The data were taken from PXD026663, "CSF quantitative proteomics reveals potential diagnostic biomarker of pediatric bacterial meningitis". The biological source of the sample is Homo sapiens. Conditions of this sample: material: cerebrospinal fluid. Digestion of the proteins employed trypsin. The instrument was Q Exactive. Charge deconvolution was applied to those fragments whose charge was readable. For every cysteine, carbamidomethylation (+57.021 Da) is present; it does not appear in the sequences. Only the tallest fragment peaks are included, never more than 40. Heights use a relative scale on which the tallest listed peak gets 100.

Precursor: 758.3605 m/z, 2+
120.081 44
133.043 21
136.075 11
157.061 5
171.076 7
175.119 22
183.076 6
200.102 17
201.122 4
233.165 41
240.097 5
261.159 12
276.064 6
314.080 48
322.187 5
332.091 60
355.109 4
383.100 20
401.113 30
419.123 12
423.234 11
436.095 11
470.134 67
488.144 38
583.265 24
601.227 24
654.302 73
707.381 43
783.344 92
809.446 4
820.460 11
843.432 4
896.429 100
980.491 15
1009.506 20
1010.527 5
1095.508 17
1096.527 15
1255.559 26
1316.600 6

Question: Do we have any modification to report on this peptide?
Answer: Modifications to report: none.

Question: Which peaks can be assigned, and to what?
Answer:
175.119	y1 +R
707.381	y7
820.460	y8 +I
980.491	y9 +C
1095.508	y10 +D
1255.559	y11 +C
261.159	b2 +FI
233.165	a2
436.095	internal CDC
120.081	immonium F
133.043	immonium C(cam)

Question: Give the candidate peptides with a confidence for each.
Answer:
#1 FICDCIGTGFLGR - very strong, 99%

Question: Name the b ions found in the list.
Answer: b2.

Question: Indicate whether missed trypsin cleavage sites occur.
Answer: None.

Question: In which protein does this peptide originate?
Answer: Neurexin-2 (NRXN2, Q9P2S2), residues 712 to 724.